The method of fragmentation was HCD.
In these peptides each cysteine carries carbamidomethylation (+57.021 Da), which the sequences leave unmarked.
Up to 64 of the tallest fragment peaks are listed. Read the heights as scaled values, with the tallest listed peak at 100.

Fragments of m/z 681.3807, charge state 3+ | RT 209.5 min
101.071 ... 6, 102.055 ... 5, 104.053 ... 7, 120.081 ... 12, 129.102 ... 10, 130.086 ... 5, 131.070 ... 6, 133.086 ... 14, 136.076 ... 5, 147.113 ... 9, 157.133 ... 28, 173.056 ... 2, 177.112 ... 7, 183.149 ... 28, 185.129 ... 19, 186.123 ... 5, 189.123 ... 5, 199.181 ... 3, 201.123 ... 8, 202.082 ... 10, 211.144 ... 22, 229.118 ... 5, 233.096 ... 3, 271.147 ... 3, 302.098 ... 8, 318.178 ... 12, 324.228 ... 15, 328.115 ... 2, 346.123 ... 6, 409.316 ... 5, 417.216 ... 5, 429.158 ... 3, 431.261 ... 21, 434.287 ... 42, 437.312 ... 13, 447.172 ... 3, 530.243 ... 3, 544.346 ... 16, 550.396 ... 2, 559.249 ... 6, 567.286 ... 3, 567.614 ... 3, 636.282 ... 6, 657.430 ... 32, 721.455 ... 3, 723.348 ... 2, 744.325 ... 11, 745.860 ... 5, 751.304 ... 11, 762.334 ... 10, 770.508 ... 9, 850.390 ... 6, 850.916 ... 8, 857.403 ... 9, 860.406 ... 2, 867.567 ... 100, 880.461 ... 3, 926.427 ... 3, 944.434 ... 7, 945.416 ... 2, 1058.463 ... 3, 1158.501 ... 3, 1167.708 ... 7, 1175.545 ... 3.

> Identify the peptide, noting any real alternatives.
{"ALMTDETISNVPILILGNK": "firm"}

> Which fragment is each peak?
102.055 Imm-E; 104.053 Imm-M; 129.102 y1-H2O+; 130.086 y1-NH3+; 147.113 y1+; 157.133 a2+; 183.149 int(PI-CO); 185.129 b2+; 201.123 int(IS); 202.082 int(SN); 211.144 int(PI); 233.096 int(MT); 318.178 y3+; 324.228 int(PIL); 328.115 int(TDE-H2O); 346.123 int(TDE); 417.216 b4+; 431.261 y4+; 434.287 y8++; 437.312 int(PILI); 447.172 int(TDET); 544.346 y5+; 550.396 int(PILIL); 657.430 y6+; 744.325 b7-H2O+; 762.334 b7+; 770.508 y7+; 857.403 b8-H2O+; 867.567 y8+; 944.434 b9-H2O+; 1167.708 y11+

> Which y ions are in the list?
y1, y3, y4, y5, y6, y7, y8 and y11.